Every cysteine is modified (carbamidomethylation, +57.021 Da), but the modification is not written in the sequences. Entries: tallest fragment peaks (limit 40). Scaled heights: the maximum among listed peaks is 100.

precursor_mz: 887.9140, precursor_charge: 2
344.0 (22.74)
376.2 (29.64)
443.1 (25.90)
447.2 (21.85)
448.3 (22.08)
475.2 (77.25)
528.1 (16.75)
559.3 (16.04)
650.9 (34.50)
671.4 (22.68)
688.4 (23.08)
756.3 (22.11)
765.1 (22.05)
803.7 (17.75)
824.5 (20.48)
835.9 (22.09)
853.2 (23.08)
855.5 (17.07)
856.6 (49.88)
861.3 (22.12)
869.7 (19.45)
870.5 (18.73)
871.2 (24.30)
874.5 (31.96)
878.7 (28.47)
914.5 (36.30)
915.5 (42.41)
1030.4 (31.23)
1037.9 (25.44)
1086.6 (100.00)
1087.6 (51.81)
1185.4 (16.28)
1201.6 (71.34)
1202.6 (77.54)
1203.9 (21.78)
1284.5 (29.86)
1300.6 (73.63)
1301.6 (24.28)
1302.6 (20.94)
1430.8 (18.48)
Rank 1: MDEVVDGDYQNYKAK
Reliability: strong
Calculated monoisotopic mass: 1773.7880 Da | Intensity explained: 48% | Backbone bonds with an ion: 6 of 14 | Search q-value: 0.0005 | Residues the ladder does not order: M1-D2, G7-D8, Y9-K15
Fragment ions: b(3) (376.2); a(4) (447.2); b(4) (475.2); y(11) 2+ (650.9); b(6)-H2O (671.4); y(13) 2+ (765.1); b(8) (861.3); precursor-H2O 2+ (878.7); y(7) (914.5); y(9) (1086.6); y(9) 13C (1087.6); y(10) (1201.6); y(11) (1300.6); y(11) 13C (1301.6)

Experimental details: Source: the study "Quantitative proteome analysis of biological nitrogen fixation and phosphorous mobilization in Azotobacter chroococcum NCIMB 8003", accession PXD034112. Label-free quantitative proteomics of the free-living diazotroph Azotobacter chroococcum grown under nitrogen-fixing (diazotrophic) and/or phosphorus-mobilizing conditions. Cells were sampled at matched growth and consumption rates to compare proteome changes between conditions. The dataset was later reanalysed to test how statistical methods affect functional enrichment. Conditions of this sample: organism: Azotobacter chroococcum; strain: NCIMB 8003; material: cells. Digestion was done with trypsin. The instrument was Orbitrap Fusion, and the fragmentation method was CID. Fragments were measured at unit resolution, so match them within 0.5 m/z.